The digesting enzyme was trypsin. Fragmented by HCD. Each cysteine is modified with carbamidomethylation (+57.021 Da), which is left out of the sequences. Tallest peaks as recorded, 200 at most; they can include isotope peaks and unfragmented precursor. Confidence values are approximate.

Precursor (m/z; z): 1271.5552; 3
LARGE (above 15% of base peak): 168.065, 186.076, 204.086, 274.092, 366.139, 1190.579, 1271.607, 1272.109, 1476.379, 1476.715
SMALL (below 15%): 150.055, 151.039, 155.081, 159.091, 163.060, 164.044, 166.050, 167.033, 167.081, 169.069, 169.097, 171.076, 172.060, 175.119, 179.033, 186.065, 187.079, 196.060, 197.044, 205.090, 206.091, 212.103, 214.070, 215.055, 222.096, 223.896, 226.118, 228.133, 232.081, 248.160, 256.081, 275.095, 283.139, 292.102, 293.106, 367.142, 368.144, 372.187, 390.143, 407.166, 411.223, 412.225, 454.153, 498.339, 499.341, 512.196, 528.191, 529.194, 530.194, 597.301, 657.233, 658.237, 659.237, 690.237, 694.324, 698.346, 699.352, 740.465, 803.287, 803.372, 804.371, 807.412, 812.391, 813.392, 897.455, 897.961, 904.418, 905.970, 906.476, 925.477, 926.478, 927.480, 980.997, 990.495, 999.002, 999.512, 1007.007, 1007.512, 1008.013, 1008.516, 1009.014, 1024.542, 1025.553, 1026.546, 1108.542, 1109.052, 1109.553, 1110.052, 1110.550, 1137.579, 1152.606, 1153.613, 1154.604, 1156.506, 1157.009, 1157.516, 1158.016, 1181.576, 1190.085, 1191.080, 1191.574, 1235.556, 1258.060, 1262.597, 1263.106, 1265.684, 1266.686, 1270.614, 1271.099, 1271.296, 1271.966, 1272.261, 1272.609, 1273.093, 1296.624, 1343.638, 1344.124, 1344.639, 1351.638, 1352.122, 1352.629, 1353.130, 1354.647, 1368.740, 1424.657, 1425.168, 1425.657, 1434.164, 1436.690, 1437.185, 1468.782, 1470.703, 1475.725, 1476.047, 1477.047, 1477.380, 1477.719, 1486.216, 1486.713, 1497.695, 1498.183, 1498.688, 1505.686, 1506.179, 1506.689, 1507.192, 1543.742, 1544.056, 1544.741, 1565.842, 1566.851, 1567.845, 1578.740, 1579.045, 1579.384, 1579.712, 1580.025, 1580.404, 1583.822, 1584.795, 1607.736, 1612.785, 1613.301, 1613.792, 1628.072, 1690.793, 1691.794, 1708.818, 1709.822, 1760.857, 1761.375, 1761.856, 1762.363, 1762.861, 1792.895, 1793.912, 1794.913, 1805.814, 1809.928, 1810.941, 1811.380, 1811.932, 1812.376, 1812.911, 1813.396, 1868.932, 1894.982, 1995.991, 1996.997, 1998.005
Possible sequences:
1. LNDTTLQVLNTWYTK with an N-glycan of about 2003 Da, composition not settled	fairly high, 90%
Neutral mass: 3811.644 Da
Annotated peaks:
| m/z | ion |
|---|---|
| 248.160 | y2 |
| 411.223 | y3 |
| 597.301 | y4 |
| 698.346 | y5 |
| 812.391 | y6 |
| 925.477 | y7 |
| 1024.542 | y8 |
| 1152.606 | y9 |
| 1265.684 | y10 |
| 228.133 | b2 |
| 1007.512 | y8-17 |
| 168.065 | HexNAc-2H2O |
| 186.076 | HexNAc-H2O |
| 204.086 | HexNAc |
| 274.092 | NeuAc-H2O |
| 292.102 | NeuAc |
| 366.139 | HexHexNAc |
| 512.196 | HexHexNAcFuc |
| 528.191 | Hex2HexNAc |
| 657.233 | HexHexNAcNeuAc |
| 1007.007 | Y1^2 |
| 1181.576 | Y2+Fuc^2 |
| 1351.638 | Y5^2 |
| 159.091 | W immonium |
| 169.069 | HexNAc-2H2O iso1 |
| 187.079 | HexNAc-H2O iso1 |
| 205.090 | HexNAc iso1 |
| 206.091 | HexNAc iso2 |
| 275.095 | NeuAc-H2O iso1 |
| 293.106 | NeuAc iso1 |
| 367.142 | HexHexNAc iso1 |
| 368.144 | HexHexNAc iso2 |
| 412.225 | y3 iso1 |
| 529.194 | Hex2HexNAc iso1 |
| 530.194 | Hex2HexNAc iso2 |
| 658.237 | HexHexNAcNeuAc iso1 |
| 659.237 | HexHexNAcNeuAc iso2 |
| 699.352 | y5 iso1 |
| 813.392 | y6 iso1 |
| 926.478 | y7 iso1 |
| 927.480 | y7 iso2 |
| 1008.516 | y8-17 iso1 |
| 1153.613 | y9 iso1 |
| 1266.686 | y10 iso1 |